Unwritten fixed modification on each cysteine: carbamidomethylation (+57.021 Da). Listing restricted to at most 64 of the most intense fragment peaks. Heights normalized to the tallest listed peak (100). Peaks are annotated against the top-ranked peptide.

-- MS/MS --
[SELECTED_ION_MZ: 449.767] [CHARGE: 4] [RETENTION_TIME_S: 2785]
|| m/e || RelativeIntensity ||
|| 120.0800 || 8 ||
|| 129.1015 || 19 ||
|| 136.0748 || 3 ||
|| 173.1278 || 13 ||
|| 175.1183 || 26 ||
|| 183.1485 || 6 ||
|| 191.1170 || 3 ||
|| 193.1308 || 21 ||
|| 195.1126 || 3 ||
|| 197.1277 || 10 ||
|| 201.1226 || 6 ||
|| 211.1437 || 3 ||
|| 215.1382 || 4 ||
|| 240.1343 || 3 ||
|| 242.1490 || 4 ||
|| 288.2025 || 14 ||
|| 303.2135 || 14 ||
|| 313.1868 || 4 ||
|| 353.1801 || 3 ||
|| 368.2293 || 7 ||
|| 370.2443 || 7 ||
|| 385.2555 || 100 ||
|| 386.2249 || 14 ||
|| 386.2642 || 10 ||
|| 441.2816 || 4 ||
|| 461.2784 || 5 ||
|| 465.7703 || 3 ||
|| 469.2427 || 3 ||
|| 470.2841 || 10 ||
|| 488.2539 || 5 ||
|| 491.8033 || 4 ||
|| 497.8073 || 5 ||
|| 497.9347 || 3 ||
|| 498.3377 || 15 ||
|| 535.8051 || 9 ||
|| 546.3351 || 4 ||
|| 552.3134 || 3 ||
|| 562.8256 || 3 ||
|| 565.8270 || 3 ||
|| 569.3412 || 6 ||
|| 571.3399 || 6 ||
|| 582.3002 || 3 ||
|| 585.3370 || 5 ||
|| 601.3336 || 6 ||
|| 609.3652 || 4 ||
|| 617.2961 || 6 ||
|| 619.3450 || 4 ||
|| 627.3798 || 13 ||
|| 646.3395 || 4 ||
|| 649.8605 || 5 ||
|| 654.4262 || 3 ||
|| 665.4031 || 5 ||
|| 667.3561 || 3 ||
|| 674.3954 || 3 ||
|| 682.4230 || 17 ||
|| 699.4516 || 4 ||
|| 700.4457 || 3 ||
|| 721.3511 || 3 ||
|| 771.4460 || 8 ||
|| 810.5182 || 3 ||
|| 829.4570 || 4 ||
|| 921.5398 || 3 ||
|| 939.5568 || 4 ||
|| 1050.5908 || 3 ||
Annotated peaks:
120.0800,b(2)-H2O²⁺
175.1183,y(1)
183.1485,int. LP-CO
193.1308,y(3)²⁺
211.1437,int. LP
240.1343,b(2)-NH3
242.1490,int. QL
288.2025,y(2)
313.1868,int. QLA
368.2293,y(3)-NH3
370.2443,b(3)
385.2555,y(3)
441.2816,b(4)
461.2784,b(8)-H2O²⁺
470.2841,b(8)²⁺
488.2539,int. KEMV
498.3377,y(4)
535.8051,b(9)²⁺
552.3134,b(5)-NH3
569.3412,b(5)
585.3370,b(10)²⁺
609.3652,y(5)-H2O
627.3798,y(5)
649.8605,b(11)²⁺
654.4262,a(6)
665.4031,b(6)-NH3
682.4230,b(6)
810.5182,b(7)
921.5398,b(8)-H2O
939.5568,b(8)
Leading candidate: KQLAQIKEMVELPLR - secure
PTMs: none; Molecular formula: C80H142N22O22S; Calculated mass: 1795.0390 Da; Share of listed intensity explained: 63%; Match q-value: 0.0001; Protein: Transitional endoplasmic reticulum ATPase (VCP, P55072); Observed mass: 1795.039 Da; Order not shown by the fragments: K1-L3

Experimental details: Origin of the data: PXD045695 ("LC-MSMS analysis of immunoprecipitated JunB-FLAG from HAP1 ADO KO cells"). Origin (species): Homo sapiens. Flag-Trap immunoprecipitation of JUNB-FLAG, on-bead reduction (DTT), alkylation (chloroacetamide), overnight Arg-C digestion, C18 desalting; nanoLC (Ultimate 3000, EASY-spray) coupled to Orbitrap Eclipse, label-free DDA. Experimental condition: strain: HAP1; material: cells; genotype: ADO knockout, transfected with JUNB-FLAG plasmid; health: chronic myelogenous leukemia derived cell line; treatment: non-targeting control siRNA; dose: 25 nM siRNA; medium: IMDM; extract: JUNB-FLAG immunoprecipitation (Flag-Trap), Arg-C digest. Spectra were acquired by HCD fragmentation; the instrument was Orbitrap Eclipse.